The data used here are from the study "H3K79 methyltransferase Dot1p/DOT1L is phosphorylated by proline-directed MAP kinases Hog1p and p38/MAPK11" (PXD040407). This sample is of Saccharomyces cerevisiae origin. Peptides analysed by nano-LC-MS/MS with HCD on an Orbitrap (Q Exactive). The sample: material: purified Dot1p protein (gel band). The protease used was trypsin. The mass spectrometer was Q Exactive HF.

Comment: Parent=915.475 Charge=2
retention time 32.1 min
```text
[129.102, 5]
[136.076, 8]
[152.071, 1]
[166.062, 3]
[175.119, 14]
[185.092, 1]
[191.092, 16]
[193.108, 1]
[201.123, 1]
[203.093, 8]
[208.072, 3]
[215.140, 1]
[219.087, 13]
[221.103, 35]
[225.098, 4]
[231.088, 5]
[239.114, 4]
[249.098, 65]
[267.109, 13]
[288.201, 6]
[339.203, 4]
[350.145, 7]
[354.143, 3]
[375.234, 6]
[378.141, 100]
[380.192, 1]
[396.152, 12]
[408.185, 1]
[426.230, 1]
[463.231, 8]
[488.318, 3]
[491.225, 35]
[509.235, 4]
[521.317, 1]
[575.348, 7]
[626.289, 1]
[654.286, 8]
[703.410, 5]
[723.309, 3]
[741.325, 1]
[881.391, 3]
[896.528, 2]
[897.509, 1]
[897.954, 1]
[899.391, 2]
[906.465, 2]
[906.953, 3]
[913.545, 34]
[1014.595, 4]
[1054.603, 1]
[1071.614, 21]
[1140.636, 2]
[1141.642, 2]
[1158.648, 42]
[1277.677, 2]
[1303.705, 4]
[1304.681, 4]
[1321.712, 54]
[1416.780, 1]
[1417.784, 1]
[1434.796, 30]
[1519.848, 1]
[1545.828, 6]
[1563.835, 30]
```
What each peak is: 175.119 y1 +R; 288.201 y2 +L; 375.234 y3 +S; 488.318 y4 +I; 575.348 y5 +S; 703.410 y6 +Q; 913.545 y8 +PI; 1014.595 y9 +T; 1071.614 y10 +G; 1158.648 y11 +S; 1321.712 y12 +Y; 1434.796 y13 +I; 1563.835 y14 +E; 267.109 b2 +(ac)-SH; 396.152 b3 +E; 509.235 b4 +I; 1140.636 y11-18; 1303.705 y12-18; 1304.681 y12-17; 1416.780 y13-18; 1545.828 y14-18; 249.098 b2-18; 378.141 b3-18; 491.225 b4-18; 654.286 b5-18; 741.325 b6-18; 899.391 b8-18; 239.114 a2; 906.465 precursor-18(2+); 906.953 precursor-17(2+); 201.123 internal SI; 339.203 internal PIQ; 380.192 internal HEI; 136.076 imm(Y); 1141.642 y11-18+i; 1417.784 y13-18+i
Sequence: (ac)-SHEIYSGTPIQSISLR, probability 90%
Backbone bonds with an ion: 13 of 15
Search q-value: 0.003
Protein: Histone-lysine N-methyltransferase, H3 lysine-79 specific (DOT1, Q04089)
Location: 201-216
Neutral mass: 1828.935 Da